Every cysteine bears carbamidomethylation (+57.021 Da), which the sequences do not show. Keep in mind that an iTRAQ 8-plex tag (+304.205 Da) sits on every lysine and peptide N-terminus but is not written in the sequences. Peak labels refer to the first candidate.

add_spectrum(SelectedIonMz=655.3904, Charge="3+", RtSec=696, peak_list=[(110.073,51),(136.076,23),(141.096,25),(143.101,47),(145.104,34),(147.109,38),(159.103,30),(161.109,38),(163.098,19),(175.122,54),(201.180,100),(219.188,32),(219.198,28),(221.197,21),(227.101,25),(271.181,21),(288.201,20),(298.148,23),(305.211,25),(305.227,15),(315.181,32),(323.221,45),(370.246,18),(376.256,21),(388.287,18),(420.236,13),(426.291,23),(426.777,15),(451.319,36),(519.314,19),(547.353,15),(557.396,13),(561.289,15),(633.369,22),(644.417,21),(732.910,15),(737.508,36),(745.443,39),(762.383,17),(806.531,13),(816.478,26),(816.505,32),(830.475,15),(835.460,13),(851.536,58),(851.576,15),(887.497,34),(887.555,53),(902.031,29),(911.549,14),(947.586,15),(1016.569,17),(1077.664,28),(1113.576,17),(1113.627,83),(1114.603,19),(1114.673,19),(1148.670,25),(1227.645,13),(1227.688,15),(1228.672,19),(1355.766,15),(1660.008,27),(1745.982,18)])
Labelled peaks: 175.12 y1 +R, 288.20 y2 +L, 644.42 y6, 745.44 y7 +T, 816.51 y8 +A, 1016.57 y10 +EA, 1113.63 y11 +P, 1227.69 y12 +N, 737.51 b1 +K, 1077.66 b4 +NPE, 1148.67 b5 +A, 732.91 b9(2+), 271.18 y2-NH3, 370.25 y3-NH3, 830.48 b11-NH3(2+), 305.21 intact tag
Putative peptide: KNPEAATSGIVLR [very high]
Modifications: only the fixed ones
Elemental formula: C72[13C]14H150N24[15N]2O25
Precursor mass error: -9.3 ppm
Intensity explained: 27%
Bond coverage: 10 of 12
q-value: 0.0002
Neutral mass: 1963.149 Da
Order taken from the database: S8-G9, I10-V11

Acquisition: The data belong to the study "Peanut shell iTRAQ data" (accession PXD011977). The origin of the sample is Arachis hypogaea. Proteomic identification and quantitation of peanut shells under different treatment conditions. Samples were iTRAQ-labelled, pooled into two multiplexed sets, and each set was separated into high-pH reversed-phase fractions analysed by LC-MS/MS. Enzyme used for proteolysis: trypsin. Spectra from TripleTOF 5600.